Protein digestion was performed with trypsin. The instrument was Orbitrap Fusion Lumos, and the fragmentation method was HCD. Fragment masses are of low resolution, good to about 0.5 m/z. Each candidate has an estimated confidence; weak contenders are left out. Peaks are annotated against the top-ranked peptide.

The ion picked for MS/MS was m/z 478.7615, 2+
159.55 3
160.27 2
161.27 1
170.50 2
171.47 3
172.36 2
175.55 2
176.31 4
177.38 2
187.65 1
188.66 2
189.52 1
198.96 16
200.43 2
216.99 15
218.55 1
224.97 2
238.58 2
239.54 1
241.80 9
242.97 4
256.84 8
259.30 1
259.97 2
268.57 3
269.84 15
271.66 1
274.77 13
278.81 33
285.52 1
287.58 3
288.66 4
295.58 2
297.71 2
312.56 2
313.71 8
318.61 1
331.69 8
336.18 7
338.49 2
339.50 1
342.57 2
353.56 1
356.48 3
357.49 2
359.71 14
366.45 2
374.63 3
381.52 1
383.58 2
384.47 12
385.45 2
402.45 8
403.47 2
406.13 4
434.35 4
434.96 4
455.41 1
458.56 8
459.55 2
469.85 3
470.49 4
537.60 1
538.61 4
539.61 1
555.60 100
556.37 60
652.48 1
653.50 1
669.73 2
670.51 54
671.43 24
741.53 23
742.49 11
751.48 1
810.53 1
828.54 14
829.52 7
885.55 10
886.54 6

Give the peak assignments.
[(359.71, "y3"), (458.56, "y4"), (555.60, "y5"), (670.51, "y6"), (741.53, "y7"), (828.54, "y8"), (885.55, "y9"), (402.45, "b5"), (538.61, "y5-NH3"), (384.47, "b5-H2O"), (385.45, "b5-H2O M+1"), (403.47, "b5 M+1"), (459.55, "y4 M+1"), (539.61, "y5-NH3 M+1"), (671.43, "y6 M+1"), (742.49, "y7 M+1"), (829.52, "y8 M+1"), (886.54, "y9 M+1")]

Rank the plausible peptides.
  AGSADPVAIR, firm, 99%

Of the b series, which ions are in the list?
b5.

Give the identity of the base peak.
The signal at m/z 555.60 corresponds to y5, namely the last 5 residues (PVAIR), charge 1+.